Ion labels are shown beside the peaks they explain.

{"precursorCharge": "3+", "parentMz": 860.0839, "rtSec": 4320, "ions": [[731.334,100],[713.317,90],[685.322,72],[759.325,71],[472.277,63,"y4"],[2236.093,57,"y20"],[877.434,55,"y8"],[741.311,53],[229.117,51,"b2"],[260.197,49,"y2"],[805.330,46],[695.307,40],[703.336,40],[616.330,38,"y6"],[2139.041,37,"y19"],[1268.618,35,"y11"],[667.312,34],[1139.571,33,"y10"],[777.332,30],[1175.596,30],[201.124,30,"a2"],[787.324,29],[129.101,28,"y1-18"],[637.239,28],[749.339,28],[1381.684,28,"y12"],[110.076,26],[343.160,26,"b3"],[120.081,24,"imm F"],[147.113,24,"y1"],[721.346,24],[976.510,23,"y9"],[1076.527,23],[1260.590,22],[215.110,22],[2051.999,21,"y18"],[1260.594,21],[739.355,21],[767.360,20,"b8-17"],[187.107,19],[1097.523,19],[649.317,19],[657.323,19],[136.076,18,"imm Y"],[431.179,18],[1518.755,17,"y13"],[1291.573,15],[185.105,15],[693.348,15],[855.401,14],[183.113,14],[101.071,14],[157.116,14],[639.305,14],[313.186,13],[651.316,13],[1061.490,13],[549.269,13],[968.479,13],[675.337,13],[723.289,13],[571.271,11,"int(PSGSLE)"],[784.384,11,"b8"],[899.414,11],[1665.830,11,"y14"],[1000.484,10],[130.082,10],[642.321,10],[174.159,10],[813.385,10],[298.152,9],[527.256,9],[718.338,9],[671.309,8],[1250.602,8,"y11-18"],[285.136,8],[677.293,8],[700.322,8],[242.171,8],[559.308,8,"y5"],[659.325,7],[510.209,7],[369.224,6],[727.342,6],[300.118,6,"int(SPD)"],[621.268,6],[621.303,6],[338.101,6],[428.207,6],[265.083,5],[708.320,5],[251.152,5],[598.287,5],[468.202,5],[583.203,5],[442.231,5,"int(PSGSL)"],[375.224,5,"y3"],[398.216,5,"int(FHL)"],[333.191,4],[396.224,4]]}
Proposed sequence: LDNPSGSLEFHLEYVFNGSPDIK (prob. 0.99)
Modifications: none
Share of listed intensity explained: 35%
Backbone bonds with an ion: 18 of 22
Order not fixed by the main ion series: L1-D2, G6-L8, F16-N17

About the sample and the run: Protease: trypsin.